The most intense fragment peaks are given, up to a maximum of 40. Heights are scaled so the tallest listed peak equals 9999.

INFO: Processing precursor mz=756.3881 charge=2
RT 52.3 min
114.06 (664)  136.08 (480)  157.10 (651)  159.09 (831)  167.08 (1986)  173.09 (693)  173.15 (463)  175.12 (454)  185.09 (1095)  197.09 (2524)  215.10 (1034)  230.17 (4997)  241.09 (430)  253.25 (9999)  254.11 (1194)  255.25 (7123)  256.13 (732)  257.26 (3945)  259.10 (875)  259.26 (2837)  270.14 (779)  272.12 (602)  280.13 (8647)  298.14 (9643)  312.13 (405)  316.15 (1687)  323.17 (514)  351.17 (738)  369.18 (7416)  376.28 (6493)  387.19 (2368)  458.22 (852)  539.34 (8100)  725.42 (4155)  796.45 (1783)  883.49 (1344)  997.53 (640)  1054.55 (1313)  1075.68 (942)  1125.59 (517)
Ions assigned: 376.28: y1 +K[+229.1629]; 539.34: y2 +Y; 725.42: y3 +W; 796.45: y4 +A; 883.49: y5 +S; 997.53: y6 +N; 1054.55: y7 +G; 1125.59: y8 +A; 114.06: b1 +[+42.0106]-A; 215.10: b2 +T; 316.15: b3 +T; 387.19: b4 +A; 458.22: b5 +A; 197.09: b2-H2O; 298.14: b3-H2O; 369.18: b4-H2O; 173.09: int TA; 241.09: int GNS-H2O; 259.10: int GNS; 136.08: immonium Y; 159.09: immonium W; 230.17: whole tag
Ranked matches:
1. [+42.0106]-ATTAAGNSAWYK[+229.1629] (99%)
PTMs: acetylation on the N-terminus and a TMT 6/10/11-plex tag on K12
Elemental formula: C65[13C]4H103N16[15N]O21
Error: -0.2 ppm
Matched intensity: 58%
Cleavages seen: 11 of 11
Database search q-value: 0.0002
Neutral mass: 1510.762 Da

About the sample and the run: Species: Lathyrus oleraceus subsp. oleraceus. The sample: material: seed protein isolate. The protein sample was treated with trypsin for digestion. Measured on Q Exactive.